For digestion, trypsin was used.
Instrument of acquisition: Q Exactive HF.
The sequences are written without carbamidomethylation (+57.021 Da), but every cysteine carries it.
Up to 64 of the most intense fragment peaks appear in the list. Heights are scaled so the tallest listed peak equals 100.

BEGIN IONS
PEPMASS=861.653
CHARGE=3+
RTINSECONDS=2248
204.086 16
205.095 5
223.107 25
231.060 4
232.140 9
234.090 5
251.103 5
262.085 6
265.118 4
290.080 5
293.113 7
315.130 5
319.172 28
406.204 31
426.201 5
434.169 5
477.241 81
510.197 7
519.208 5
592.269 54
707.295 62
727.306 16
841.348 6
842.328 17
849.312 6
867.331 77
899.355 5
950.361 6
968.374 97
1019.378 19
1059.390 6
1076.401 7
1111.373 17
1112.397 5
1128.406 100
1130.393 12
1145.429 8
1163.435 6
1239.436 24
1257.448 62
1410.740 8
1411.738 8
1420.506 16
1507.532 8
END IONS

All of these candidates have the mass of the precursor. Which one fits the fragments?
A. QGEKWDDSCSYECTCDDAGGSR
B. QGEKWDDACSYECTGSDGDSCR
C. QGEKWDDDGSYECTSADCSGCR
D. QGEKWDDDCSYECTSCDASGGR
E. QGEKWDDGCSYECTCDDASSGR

Answer E: QGEKWDDGCSYECTCDDASSGR.

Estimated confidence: very strong
Labelled peaks: 223.107 (internal SY-CO) | 231.060 (internal DD) | 232.140 (y2) | 234.090 (internal CT-CO) | 251.103 (internal SY) | 262.085 (internal CT) | 265.118 (internal YE-CO) | 290.080 (internal EC) | 293.113 (internal YE) | 315.130 (b3) | 319.172 (y3) | 406.204 (y4) | 426.201 (b4-NH3) | 434.169 (y8(2+)) | 477.241 (y5) | 592.269 (y6) | 707.295 (y7) | 727.306 (b6-NH3) | 841.348 (b7-H2O) | 842.328 (b7-NH3) | 849.312 (y8-H2O) | 867.331 (y8) | 899.355 (b8-NH3) | 950.361 (y9-H2O) | 968.374 (y9) | 1059.390 (b9-NH3) | 1076.401 (b9) | 1111.373 (y10-NH3) | 1128.406 (y10) | 1145.429 (b10-H2O) | 1163.435 (b10) | 1239.436 (y11-H2O) | 1257.448 (y11) | 1420.506 (y12) | 1507.532 (y13)